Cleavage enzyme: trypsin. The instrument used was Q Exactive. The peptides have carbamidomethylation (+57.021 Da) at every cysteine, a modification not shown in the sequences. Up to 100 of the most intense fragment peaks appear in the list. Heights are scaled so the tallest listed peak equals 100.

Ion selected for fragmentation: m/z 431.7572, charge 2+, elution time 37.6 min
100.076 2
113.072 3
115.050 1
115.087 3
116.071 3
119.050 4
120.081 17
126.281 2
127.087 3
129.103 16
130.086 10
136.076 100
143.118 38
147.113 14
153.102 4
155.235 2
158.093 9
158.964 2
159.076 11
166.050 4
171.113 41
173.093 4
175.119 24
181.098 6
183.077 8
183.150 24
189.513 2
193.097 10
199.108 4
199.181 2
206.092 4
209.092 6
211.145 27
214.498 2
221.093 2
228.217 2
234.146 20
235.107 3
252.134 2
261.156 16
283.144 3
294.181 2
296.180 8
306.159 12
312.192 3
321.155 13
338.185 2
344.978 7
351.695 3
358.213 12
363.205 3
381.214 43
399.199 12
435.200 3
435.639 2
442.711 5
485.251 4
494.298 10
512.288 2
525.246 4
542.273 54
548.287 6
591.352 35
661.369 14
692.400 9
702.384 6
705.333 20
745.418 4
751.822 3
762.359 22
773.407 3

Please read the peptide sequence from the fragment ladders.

A precursor at m/z 431.7572 with charge 2+ means a neutral mass of 861.500 Da.

y series, reading in from the C-terminus, initial value water plus a proton (19.018):
y1 147.113: +128.095 = K
y2 234.146: +87.033 = S
y3 381.214: +147.068 = F
y4 494.298: +113.084 = L/I
y5 591.352: +97.054 = P
y6 692.400: +101.048 = T
Subtract the last y ion from the whole peptide (MH+): 170.11 = a gap that could be A + V, or G + L/I

Partial sequence: [170.11]TPLFSK. Any L could be I.

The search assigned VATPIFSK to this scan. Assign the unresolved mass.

170.11 Da is VA, whose residues add up to 170.106.
Calculated mass 861.496 Da; observed 861.500 Da.

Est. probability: 99%
Peak assignments: y3 at 381.214 | b2 at 171.113 | a2 at 143.118 | y5 at 591.352 | y2 at 234.146 | immonium F at 120.081 | y1-18 at 129.103 | y1 at 147.113 | internal PIF at 358.213 | y4 at 494.298 | y1-17 at 130.086 | y6 at 692.400 | y5(2+) at 296.180 | b2-18 at 153.102 | internal TPI at 312.192 | y3-18 at 363.205 | internal TPI-18 at 294.181